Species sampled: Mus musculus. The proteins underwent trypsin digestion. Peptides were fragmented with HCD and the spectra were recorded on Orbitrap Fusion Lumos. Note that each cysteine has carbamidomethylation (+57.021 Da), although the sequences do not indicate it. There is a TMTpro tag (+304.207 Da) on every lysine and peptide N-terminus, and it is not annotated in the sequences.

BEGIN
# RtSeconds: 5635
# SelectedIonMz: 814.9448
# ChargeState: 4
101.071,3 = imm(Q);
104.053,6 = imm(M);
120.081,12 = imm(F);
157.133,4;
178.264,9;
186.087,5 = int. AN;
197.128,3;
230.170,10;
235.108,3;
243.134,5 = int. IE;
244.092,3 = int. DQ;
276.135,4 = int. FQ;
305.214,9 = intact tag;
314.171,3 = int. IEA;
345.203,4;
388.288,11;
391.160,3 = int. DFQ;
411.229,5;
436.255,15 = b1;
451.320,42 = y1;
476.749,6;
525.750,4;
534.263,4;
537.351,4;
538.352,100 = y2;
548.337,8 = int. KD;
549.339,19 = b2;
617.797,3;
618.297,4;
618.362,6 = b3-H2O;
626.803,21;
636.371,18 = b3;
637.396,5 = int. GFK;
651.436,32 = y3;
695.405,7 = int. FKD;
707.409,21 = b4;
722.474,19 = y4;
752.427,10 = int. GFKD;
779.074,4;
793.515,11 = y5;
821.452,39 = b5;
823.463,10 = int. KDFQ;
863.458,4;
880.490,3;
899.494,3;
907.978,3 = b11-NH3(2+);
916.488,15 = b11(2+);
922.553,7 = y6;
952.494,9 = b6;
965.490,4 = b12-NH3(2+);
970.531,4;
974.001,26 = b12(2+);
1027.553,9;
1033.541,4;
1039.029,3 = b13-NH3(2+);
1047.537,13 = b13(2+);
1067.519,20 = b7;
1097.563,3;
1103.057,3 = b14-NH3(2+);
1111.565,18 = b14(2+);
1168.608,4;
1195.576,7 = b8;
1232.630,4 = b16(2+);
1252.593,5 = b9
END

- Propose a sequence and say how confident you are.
  MLSANMDQGFKDFQIEAAISK [firm, 99%]

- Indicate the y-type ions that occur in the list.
  y1, y2, y3, y4, y5 and y6.

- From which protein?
  Very long-chain specific acyl-CoA dehydrogenase, mitochondrial (Acadvl, P50544), residues 400 to 420.